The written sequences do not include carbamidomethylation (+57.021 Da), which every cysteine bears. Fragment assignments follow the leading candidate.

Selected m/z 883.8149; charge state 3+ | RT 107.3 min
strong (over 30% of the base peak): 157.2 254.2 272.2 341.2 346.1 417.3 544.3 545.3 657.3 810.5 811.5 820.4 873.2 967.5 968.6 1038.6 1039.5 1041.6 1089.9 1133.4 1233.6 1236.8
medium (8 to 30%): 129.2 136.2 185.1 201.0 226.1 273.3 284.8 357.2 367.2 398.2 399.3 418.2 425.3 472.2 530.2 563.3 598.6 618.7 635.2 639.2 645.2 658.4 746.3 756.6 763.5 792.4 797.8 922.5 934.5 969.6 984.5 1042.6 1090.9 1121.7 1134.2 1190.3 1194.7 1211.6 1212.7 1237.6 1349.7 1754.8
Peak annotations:
| m/z | ion |
|---|---|
| 346.1 | y(3) +AQK |
| 544.3 | y(5) +PT |
| 657.3 | y(6) +L |
| 820.4 | y(7) +Y |
| 967.5 | y(8) +F |
| 1038.6 | y(9) +A |
| 1194.7 | y(11) +GV |
| 1089.9 | y(20)(2+) |
| 1133.4 | y(21)(2+) +S |
| 1233.6 | y(23)(2+) +SL |
| 185.1 | b(2) +AL |
| 272.2 | b(3) +S |
| 472.2 | b(5) +LS |
| 763.5 | y(14)-18(2+) |
| 254.2 | b(3)-18 |
| 367.2 | b(4)-18 |
| 157.2 | a(2) |
| 357.2 | a(4) |
| 129.2 | y(1)-18 or y(2)-18(2+) |
| 136.2 | imm(Y) |
| 658.4 | y(6) M+1 |
| 1039.5 | y(9) M+1 |
Peptide matches:
1. ALSLSPQAKPLGYEGVAFYLPTAQK (prob. 0.99)
Modifications: none
Elemental formula: C124H193N29O35
Calculated monoisotopic mass: 2648.4214 Da
Protein's organism: Danio rerio

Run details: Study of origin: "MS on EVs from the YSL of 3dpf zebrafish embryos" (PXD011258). Taxonomy: Danio rerio. Conditions of this sample: material: extracellular vesicles. Proteins were subjected to digestion with trypsin. The mass spectrometer used was LTQ Orbitrap, with HCD as the fragmentation method. Fragment m/z values are accurate only to about 0.5.